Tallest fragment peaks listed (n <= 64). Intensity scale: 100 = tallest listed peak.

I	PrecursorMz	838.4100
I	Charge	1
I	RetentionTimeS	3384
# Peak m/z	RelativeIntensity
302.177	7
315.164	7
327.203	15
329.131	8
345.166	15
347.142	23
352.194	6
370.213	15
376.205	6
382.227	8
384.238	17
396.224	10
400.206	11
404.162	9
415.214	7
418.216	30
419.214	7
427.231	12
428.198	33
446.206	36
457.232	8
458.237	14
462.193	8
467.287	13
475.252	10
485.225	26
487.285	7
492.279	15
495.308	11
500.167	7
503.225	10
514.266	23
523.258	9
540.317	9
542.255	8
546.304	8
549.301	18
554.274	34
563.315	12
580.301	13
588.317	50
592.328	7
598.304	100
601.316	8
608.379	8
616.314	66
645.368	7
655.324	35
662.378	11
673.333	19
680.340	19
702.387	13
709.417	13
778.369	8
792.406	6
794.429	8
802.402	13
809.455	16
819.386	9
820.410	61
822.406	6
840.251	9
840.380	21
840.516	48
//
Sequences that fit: {"GTMGVGLGF": "99%"}
Molecular formula: C37H59N9O11S | Intensity explained: 52% | Bonds covered: 7 of 8 | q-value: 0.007 | Protein: 2-hydroxyacyl-CoA lyase 1 (HACL1, Q9UJ83) | Location: 424-432 | Species: Homo sapiens | Stretches of unproven order: G1-T2
What each peak is: y5 (492.279), y6 (549.301), y7 (680.340), b4 (347.142), b5 (446.206), b6 (503.225), b7 (616.314), b8 (673.333), b4-H2O (329.131), b5-H2O (428.198), b6-H2O (485.225), b7-H2O (598.304), b8-H2O (655.324), a5 (418.216), a7 (588.317), precursor-H2O (820.410), int. GVGL (327.203), a5 13C (419.214)

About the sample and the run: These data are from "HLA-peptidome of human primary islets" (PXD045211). Sampled organism(s): Homo sapiens. The study asks how interferon-alpha changes the HLA class I peptide repertoire presented by pancreatic beta cells, relevant to type 1 diabetes. This dataset holds the validation arm: HLA-I-bound peptides eluted from untreated primary human islet preparations from two non-diabetic donors, each injected twice. The sample: material: pancreatic islets; clinical group: non-diabetic donor; treatment: none (untreated); extract: HLA class I-bound peptides (W6/32 immunoprecipitation). These are peptides measured without any protease digest. Mass spectrometer used: timsTOF SCP.